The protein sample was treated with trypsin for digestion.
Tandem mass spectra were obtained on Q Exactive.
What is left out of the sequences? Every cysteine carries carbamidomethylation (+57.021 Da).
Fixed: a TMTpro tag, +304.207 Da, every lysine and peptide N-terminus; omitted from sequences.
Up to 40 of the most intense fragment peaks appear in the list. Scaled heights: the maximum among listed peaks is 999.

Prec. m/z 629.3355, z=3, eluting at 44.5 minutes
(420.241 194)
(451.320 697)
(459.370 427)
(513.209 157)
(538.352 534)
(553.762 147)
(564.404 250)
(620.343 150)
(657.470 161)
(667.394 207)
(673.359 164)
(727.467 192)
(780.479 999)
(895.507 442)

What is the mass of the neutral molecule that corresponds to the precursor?
A neutral mass of 1884.985 Da follows from (m/z − 1.00728) × 3.

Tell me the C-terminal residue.
Lysine, K.

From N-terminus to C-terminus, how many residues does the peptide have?
Its length is 10 residues.

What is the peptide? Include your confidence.
DRNWDDIESK [99%]

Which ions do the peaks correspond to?
ion	m/z
b1	420.241
y1	451.320
y2	538.352
b6²⁺	553.762
y3	667.394
b3-NH3	673.359
y4	780.479
y5	895.507

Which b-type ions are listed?
b1 and b6.

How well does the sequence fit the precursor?
From the calculated m/z, 629.3348, an error of +1.1 ppm follows.

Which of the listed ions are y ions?
y1, y2, y3, y4 and y5.

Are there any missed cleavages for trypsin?
1 missed, following R2.